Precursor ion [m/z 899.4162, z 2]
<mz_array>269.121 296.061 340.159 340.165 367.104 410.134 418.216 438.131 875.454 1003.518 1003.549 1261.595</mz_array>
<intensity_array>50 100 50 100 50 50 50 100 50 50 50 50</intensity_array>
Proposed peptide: S(ph)GAAAVEEGAGTDALAATR (very likely)
Formula: C69H117N22O32P | Calculated mass: 1796.7942 Da | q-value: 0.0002 | From protein: Ubiquitin-like domain-containing protein (CHLRE_16g651350v5, A0A2K3CSX4) | Precursor neutral mass: 1796.818 Da | Order taken from the database: S1-A3, G9-A10, G11-R19
Labelled peaks:
| m/z | ion |
|---|---|
| 296.061 | b3 |
| 438.131 | b5 |
| 269.121 | b4-H3PO4 |
| 340.159 | b5-H3PO4 |
| 367.104 | b4 |
| 875.454 | y9 |
| 1003.518 | y11 |
| 1261.595 | y13 |

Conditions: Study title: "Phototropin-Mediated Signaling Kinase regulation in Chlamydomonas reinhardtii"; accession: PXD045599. Sampled organism(s): Chlamydomonas reinhardtii. Proteins were proteolysed with trypsin. The peptides were measured on TripleTOF 5600.